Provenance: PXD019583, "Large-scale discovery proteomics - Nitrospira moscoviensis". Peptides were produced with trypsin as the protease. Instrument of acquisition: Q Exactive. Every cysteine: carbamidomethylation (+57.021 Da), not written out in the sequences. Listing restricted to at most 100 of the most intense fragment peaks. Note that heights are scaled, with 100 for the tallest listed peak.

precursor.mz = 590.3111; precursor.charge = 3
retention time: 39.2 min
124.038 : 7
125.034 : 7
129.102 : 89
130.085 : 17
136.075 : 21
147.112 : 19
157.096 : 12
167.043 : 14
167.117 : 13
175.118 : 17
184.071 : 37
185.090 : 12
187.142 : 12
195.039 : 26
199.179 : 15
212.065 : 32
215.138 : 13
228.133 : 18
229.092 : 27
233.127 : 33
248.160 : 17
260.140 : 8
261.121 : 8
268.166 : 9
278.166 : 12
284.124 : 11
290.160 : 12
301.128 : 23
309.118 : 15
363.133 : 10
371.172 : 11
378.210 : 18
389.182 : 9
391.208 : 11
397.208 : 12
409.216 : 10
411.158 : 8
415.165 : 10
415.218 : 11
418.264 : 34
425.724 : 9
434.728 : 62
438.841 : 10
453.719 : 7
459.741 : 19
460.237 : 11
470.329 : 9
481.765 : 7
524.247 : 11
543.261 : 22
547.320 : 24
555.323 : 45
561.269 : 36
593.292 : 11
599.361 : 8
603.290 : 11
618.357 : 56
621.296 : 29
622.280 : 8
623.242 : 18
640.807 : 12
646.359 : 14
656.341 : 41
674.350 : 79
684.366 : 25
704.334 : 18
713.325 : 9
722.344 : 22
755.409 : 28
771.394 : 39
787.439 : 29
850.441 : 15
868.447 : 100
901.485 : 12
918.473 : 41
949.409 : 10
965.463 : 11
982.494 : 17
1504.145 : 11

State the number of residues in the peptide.
16 amino acid residues.

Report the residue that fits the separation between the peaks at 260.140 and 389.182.
Taking the difference yields 129.042, in agreement with glutamate (E), residue mass 129.043.

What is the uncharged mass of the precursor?
Computed: 1767.911 Da. Method: (m/z − 1.00728) × 3.

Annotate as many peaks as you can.
868.447 [y8], 129.102 [y1-H2O], 674.350 [b6], 434.728 [y8(2+)], 555.323 [y5], 656.341 [b6-H2O], 771.394 [y7], 561.269 [b5], 418.264 [y4], 787.439 [b7], 621.296 [int(PSEHGL)], 755.409 [y14(2+)], 684.366 [y6], 543.261 [b5-H2O], 147.112 [y1], 228.133 [int(LN)], 130.085 [y1-NH3], 248.160 [y2], 982.494 [y9], 850.441 [y8-H2O], 646.359 [y12-H2O(2+)], 215.138 [int(TL)], 187.142 [int(TL-CO)], 278.166 [y5(2+)], 157.096 [int(PS-CO)], 185.090 [int(PS)], 901.485 [b8], 371.172 [b3-H2O], 415.218 [int(EATL)], 965.463 [y9-NH3], 409.216 [int(HGLT)], 389.182 [b3], 425.724 [y8-H2O(2+)], 260.140 [b2], 411.158 [int(SEHG)]

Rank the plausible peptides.
KMEATLLNPSEHGLTK
Match probability: 99%

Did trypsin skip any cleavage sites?
missed=1; after K1.

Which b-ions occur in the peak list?
b2, b3, b5, b6, b7 and b8.